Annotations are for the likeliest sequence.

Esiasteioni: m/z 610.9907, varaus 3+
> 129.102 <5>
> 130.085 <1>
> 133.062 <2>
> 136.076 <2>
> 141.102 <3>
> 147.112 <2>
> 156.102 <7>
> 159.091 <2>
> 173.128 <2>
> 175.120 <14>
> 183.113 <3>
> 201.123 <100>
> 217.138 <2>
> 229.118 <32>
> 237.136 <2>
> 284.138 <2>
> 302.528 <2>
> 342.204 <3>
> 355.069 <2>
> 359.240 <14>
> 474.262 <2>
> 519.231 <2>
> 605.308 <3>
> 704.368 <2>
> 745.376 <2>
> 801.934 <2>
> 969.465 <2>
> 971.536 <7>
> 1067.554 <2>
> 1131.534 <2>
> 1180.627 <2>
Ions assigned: y1 (175.120) | a2 (201.123) | b2 (229.118) | b3 (342.204) | y3 (359.240) | y4 (474.262) | y5 (605.308) | y6 (704.368) | y14^2+ (745.376) | y15^2+ (801.934) | y9 (971.536)
Top candidate: DIISM[+15.9949]GARPVAVMDALR
Est. probability: 0.99
Monoisotopic mass: 1829.9492 Da

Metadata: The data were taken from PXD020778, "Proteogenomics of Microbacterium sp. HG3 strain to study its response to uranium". The analysed material came from Microbacterium sp. Sample conditions: strain: HG3. Protein digestion was performed with trypsin. Instrument of acquisition: Q Exactive HF.